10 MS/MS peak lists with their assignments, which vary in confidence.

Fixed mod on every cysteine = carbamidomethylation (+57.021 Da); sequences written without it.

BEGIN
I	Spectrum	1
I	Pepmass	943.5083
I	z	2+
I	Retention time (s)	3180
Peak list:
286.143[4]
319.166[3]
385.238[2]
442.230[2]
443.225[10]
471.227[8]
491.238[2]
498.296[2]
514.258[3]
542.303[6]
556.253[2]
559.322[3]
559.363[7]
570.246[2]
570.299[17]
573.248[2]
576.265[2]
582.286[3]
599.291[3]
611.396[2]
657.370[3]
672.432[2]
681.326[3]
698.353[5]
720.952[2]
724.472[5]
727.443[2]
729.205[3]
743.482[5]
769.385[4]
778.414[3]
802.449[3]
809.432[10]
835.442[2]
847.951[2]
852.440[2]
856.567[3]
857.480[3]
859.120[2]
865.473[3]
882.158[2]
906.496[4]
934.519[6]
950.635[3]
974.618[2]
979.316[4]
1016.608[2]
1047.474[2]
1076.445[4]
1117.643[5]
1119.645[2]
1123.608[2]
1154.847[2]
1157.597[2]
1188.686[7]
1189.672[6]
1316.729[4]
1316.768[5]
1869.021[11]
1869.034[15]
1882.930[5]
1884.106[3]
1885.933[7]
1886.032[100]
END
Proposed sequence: VGQDAVQATCIAIEVLAK (90%)
Formula: C81H140N22O27S
Monoisotopic mass: 1884.9979 Da
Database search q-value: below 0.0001
Order not fixed by the main ion series: V1-G2, Q3-A5, E14-K18
Peaks accounted for: 559.363 = y5, 672.432 = y6, 743.482 = y7, 856.567 = y8, 1016.608 = y9, 1117.643 = y10, 559.322 = y10(2+), 1188.686 = y11, 1316.729 = y12, 865.473 = y16(2+), 471.227 = b5, 570.299 = b6, 698.353 = b7, 769.385 = b8, 681.326 = b7-NH3, 852.440 = b9-H2O, 542.303 = a6, 934.519 = precursor-H2O(2+), 1886.032 = precursor

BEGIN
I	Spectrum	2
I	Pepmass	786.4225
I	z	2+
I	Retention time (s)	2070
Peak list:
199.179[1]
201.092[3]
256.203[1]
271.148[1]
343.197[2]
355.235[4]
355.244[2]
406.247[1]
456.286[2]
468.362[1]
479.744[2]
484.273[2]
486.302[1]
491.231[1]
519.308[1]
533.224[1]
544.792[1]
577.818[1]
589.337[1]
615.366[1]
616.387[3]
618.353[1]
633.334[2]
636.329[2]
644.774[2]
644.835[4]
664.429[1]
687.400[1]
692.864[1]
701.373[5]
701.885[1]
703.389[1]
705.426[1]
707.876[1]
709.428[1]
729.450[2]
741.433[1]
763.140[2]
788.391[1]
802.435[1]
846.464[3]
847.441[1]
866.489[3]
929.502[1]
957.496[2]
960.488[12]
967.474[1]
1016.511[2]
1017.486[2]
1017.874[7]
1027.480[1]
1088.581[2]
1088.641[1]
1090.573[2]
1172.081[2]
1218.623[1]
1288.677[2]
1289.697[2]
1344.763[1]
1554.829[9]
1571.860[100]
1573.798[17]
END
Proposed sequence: GLIAEKNCAPIMVR (90%)
Formula: C67H118N20O19S2
Monoisotopic mass: 1570.8324 Da
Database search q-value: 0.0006
Order not fixed by the main ion series: G1-L2, N7-A9, P10-R14
Peaks accounted for: 615.366 = y5, 960.488 = y8, 1088.581 = y9, 544.792 = y9(2+), 1288.677 = y11, 644.835 = y11(2+), 701.373 = y12(2+), 355.235 = b4, 484.273 = b5, 957.496 = b9, 636.329 = y11-NH3(2+), 692.864 = y12-NH3(2+), 256.203 = a3, 456.286 = a5, 1571.860 = precursor

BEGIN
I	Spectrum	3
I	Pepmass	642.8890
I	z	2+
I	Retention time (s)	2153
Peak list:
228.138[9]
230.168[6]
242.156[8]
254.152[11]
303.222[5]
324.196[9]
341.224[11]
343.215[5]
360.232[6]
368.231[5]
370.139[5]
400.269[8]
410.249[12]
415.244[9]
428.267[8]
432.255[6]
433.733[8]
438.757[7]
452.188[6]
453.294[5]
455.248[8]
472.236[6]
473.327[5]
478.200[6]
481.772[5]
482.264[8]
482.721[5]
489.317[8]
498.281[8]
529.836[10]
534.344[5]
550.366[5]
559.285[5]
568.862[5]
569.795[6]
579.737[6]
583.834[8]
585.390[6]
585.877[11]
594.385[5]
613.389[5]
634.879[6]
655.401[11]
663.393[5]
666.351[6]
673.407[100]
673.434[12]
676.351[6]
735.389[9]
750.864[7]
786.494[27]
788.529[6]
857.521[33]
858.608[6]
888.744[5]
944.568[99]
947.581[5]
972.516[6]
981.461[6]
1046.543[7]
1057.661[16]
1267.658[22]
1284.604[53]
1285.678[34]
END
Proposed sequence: NLISALPSSVKR (99%)
Formula: C56H101N17O17
Monoisotopic mass: 1283.7561 Da
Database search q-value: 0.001
Order not fixed by the main ion series: P7-S8, S9-V10, K11-R12
Peaks accounted for: 303.222 = y2, 489.317 = y4, 673.407 = y6, 786.494 = y7, 857.521 = y8, 944.568 = y9, 1057.661 = y10, 585.877 = y11(2+), 228.138 = b2, 341.224 = b3, 655.401 = y6-H2O, 324.196 = b3-NH3, 410.249 = b4-H2O, 482.264 = b5-NH3

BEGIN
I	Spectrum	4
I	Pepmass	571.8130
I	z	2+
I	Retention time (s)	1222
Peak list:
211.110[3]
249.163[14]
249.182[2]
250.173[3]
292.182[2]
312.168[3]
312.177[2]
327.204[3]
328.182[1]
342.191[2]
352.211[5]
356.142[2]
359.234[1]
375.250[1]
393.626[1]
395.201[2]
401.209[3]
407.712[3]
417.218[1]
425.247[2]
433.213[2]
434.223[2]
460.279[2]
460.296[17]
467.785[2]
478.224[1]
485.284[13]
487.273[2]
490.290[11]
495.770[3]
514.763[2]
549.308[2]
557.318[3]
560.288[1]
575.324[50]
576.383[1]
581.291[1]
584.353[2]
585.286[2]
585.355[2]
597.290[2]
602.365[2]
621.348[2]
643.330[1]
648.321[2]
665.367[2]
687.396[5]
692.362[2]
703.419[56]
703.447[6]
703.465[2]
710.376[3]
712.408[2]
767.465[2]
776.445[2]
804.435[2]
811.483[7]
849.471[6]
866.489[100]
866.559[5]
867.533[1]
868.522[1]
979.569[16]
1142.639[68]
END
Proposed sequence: YIYKDTIAR (99%)
Formula: C53H83N13O15
Monoisotopic mass: 1141.6132 Da
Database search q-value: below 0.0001
Order not fixed by the main ion series: T6-R9
Peaks accounted for: 460.296 = y4, 575.324 = y5, 703.419 = y6, 352.211 = y6(2+), 866.489 = y7, 979.569 = y8, 490.290 = y8(2+), 557.318 = y5-H2O, 849.471 = y7-NH3, 249.163 = a2, 1142.639 = precursor, 401.209 = internal-DTIA

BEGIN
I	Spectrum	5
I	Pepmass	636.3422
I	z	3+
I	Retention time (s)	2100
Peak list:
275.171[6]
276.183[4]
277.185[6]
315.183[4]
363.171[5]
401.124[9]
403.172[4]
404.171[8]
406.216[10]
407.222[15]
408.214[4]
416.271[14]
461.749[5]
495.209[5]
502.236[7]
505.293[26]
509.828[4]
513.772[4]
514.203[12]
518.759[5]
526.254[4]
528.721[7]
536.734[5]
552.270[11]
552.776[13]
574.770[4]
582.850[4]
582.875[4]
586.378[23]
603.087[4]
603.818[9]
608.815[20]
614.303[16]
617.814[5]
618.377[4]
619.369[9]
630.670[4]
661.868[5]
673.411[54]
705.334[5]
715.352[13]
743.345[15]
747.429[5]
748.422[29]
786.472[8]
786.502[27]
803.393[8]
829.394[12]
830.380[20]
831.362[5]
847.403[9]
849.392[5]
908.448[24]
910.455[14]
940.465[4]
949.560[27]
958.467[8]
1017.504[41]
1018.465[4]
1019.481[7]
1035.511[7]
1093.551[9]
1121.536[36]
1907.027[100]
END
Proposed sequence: RAEGEAESKYLSGLGIAR (90%)
Formula: C81H135N25O28
Monoisotopic mass: 1905.9908 Da
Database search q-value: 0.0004
Order not fixed by the main ion series: R1-A6, G13-L14, G15-R18
Peaks accounted for: 416.271 = y4, 586.378 = y6, 673.411 = y7, 786.502 = y8, 949.560 = y9, 582.850 = y11(2+), 614.303 = b6, 743.345 = b7, 830.380 = b8, 958.467 = b9, 1121.536 = b10, 617.814 = b11(2+), 363.171 = b7-H2O(2+), 940.465 = b9-H2O, 552.270 = b10-H2O(2+), 608.815 = b11-H2O(2+), 715.352 = a7, 1093.551 = a10, 630.670 = precursor-NH3(3+), 1907.027 = precursor, 552.776 = b10-H2O(2+) iso1

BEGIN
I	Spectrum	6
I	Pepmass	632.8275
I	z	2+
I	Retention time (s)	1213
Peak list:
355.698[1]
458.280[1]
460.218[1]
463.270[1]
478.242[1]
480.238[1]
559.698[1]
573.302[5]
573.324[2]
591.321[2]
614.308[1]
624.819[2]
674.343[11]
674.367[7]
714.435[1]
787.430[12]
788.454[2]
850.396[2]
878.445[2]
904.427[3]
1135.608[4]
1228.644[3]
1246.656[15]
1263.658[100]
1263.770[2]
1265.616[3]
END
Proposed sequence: EGYKITGFHGR (90%)
Formula: C57H85N17O16
Monoisotopic mass: 1263.6360 Da
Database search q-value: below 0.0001
Order not fixed by the main ion series: G2-K4, T6-R11
Peaks accounted for: 674.343 = y6, 787.430 = y7, 1135.608 = y10, 591.321 = b5, 460.218 = b4-H2O, 573.302 = b5-H2O, 878.445 = b8-H2O

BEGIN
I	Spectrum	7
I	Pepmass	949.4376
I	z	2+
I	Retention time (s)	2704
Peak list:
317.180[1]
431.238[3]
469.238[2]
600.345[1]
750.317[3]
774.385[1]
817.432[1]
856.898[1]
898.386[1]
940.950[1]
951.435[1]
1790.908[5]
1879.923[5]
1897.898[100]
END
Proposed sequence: GKMCCLFINDLDAGAGR (60%)
Peaks accounted for: 431.238 = y5, 774.385 = y8, 750.317 = b6

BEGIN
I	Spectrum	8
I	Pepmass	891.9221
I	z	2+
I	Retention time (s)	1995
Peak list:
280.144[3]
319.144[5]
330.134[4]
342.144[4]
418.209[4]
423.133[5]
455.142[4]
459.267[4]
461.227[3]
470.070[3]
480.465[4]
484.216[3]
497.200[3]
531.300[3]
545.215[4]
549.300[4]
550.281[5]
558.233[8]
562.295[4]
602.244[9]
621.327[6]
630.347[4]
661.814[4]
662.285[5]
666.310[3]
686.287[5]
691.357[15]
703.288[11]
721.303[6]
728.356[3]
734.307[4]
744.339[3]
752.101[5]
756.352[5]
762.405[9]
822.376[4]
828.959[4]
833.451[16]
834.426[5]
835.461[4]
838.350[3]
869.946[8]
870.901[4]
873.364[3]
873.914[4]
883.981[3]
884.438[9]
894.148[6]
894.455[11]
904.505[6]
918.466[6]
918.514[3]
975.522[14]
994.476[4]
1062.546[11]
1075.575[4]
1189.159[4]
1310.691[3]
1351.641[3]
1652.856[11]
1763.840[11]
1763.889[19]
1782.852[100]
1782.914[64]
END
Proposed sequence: TSDGATSTSAAAAAAAMATR (90%)
Formula: C69H119N23O30S
Monoisotopic mass: 1781.8214 Da
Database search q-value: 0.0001
Order not fixed by the main ion series: T1-A5, T6-T8, A14-R20
Peaks accounted for: 691.357 = y7, 762.405 = y8, 833.451 = y9, 975.522 = y11, 1062.546 = y12, 1351.641 = y15, 721.303 = b8, 461.227 = y4-NH3, 602.244 = b7-H2O, 703.288 = b8-H2O, 1782.852 = precursor

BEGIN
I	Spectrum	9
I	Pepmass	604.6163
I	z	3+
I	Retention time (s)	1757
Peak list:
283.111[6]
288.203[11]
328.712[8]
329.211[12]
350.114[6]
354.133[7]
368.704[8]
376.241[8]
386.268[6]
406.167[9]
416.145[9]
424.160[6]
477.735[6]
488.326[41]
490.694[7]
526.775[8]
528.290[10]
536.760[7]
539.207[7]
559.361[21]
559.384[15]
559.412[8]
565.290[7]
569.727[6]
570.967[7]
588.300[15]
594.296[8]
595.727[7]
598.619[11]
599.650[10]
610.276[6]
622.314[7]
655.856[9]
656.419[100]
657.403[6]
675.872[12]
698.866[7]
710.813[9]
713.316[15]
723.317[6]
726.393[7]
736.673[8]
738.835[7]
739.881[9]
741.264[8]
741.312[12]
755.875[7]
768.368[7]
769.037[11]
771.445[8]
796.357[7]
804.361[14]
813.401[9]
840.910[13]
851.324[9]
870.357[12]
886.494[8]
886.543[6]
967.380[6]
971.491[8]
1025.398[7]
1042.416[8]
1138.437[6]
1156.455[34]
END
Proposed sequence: SVDNHGMEGNDPALSIR (90%)
Formula: C73H118N24O28S
Monoisotopic mass: 1810.8268 Da
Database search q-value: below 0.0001
Order not fixed by the main ion series: S1-D3, N4-G6, G9-N10, L14-S15, I16-R17
Peaks accounted for: 288.203 = y2, 488.326 = y4, 559.361 = y5, 656.419 = y6, 328.712 = y6(2+), 771.445 = y7, 755.875 = y14(2+), 610.276 = b6, 741.312 = b7, 870.357 = b8, 1156.455 = b11, 804.361 = y15-H2O(2+), 1138.437 = b11-H2O, 569.727 = b11-H2O(2+), 710.813 = b14-NH3(2+), 713.316 = a7, 598.619 = precursor-H2O(3+), 416.145 = internal-EGND, 424.160 = internal-DNHG

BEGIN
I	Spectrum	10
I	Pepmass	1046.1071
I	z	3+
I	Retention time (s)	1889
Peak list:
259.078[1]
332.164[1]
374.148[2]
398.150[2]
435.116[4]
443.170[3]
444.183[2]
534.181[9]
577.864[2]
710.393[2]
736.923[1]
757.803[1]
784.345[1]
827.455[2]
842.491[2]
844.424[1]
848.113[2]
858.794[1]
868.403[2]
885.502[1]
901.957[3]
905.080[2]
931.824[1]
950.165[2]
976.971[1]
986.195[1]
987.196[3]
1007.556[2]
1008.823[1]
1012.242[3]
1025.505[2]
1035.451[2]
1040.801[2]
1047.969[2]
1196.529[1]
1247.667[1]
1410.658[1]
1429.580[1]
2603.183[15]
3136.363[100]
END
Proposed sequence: CNCVPPGTYGNYDKCQCYASLTTHGGR (60%)
Peaks accounted for: 2603.183 = y23, 435.116 = b3, 534.181 = b4, 1035.451 = y18-H2O(2+), 1196.529 = y21-NH3(2+)

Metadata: The sample analysed here came from Arabidopsis thaliana. Sample details: material: seedlings; time: 10 days; extract: anti-GFP immunoprecipitation. The enzyme used for digestion was trypsin. Measured on timsTOF Pro (CID).